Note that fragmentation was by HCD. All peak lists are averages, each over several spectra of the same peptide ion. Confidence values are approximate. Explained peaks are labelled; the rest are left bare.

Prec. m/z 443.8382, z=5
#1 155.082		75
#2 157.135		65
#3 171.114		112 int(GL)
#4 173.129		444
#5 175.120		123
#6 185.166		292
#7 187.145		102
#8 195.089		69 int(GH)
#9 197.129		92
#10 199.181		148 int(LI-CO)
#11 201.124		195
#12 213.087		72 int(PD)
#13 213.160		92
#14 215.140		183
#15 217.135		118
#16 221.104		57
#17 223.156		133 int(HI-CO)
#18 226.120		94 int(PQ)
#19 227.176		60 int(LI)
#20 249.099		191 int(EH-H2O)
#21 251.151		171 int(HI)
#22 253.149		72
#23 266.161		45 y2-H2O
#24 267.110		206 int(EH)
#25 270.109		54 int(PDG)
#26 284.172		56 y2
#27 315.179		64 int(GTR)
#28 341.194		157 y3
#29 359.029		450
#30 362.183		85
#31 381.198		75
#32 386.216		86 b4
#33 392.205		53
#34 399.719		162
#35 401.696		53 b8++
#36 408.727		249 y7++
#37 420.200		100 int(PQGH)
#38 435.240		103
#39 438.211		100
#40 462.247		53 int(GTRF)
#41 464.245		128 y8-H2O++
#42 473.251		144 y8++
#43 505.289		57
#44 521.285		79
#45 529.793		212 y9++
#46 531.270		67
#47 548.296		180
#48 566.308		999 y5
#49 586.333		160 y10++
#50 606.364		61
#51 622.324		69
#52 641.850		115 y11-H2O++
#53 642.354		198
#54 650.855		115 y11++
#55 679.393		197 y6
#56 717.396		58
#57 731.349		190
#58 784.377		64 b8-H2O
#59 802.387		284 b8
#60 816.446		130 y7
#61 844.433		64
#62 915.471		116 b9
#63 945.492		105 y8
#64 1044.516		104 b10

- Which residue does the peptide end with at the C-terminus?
  Lysine, K.

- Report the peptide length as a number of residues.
  The peptide is 20 residues long.

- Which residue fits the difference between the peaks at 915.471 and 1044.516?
  Subtraction gives 129.045, which matches the residue mass of glutamate (E) (129.043).

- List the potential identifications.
  AGTRFPDGLELIEHIPQGHK
How sure: 0.99

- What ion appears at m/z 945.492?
  The peak at m/z 945.492 is y8: the last 8 residues (EHIPQGHK), charge 1+.

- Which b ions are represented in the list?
  b4, b8, b9 and b10.

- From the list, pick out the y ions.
  y2, y3, y5, y6, y7, y8, y9, y10 and y11.